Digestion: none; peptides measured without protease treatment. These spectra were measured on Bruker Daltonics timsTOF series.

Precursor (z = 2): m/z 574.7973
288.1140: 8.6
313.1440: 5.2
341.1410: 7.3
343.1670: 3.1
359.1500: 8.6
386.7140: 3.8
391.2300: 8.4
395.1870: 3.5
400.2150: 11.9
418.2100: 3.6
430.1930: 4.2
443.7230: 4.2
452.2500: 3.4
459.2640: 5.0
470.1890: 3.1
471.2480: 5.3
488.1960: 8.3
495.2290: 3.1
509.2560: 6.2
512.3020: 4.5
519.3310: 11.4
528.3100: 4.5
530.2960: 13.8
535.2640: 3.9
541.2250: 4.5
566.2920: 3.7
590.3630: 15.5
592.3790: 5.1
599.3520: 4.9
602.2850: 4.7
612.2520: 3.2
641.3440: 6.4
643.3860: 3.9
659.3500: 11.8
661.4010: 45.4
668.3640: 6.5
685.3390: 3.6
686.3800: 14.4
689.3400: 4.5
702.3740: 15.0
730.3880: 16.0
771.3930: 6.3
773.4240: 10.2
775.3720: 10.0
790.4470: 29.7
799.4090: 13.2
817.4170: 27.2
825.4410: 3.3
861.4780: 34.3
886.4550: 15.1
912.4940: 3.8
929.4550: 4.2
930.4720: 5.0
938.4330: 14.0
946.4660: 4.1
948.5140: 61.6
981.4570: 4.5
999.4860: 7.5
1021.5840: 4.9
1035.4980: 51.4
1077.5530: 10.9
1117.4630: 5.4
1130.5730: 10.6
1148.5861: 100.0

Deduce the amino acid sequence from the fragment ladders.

The uncharged mass of the precursor at m/z 574.7973 (2+) is 1147.580 Da.

The y-ion series, read from the C-terminus, with a start of 19.018 (water plus a proton):
y? 391.2300: +372.2122 = an open gap
y? 519.3310: +128.1010 = K
y? 590.3630: +71.0320 = A
y? 661.4010: +71.0380 = A
y? 790.4470: +129.0460 = E
y? 861.4780: +71.0310 = A
y? 948.5140: +87.0360 = S
y? 1077.5530: +129.0390 = E
Last y -> MH+ (whole peptide): 71.03 = A

The b-ion series, read from the N-terminus, with a start of 1.007 (one proton):
b? 288.1140: +287.1067 = an open gap
b? 359.1500: +71.0360 = A
b? 488.1960: +129.0460 = E
b? 886.4550: +398.2590 = an open gap
Spacing between the final b ion and MH+ minus water: 244.12 = maybe F + P, or L/I + M; order not shown

Across the two ladders, b 886.4550 to the complement of y 391.2300: 128.09 = K

What the steps support is AESAEAAKK<244.12>; they leave the rest open.

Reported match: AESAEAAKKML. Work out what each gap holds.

- ML: calculated 244.125, observed 244.12
The peptide's calculated mass is 1147.591 Da.

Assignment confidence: 99%
Fragment assignments:
m/z 288.1140: b3
m/z 341.1410: b4-H2O
m/z 359.1500: b4
m/z 386.7140: y7-H2O++
m/z 391.2300: y3
m/z 400.2150: internal-EAAK
m/z 443.7230: b9++
m/z 459.2640: internal-AKKM
m/z 470.1890: b5-H2O
m/z 488.1960: b5
m/z 509.2560: b10++
m/z 519.3310: y4
m/z 541.2250: b6-H2O
m/z 566.2920: parent-NH3++
m/z 590.3630: y5
m/z 612.2520: b7-H2O
m/z 661.4010: y6
m/z 773.4240: y7-NH3
m/z 790.4470: y7
m/z 861.4780: y8
m/z 886.4550: b9
m/z 930.4720: y9-H2O
m/z 948.5140: y9
m/z 999.4860: b10-H2O
m/z 1077.5530: y10
m/z 1148.5861: parent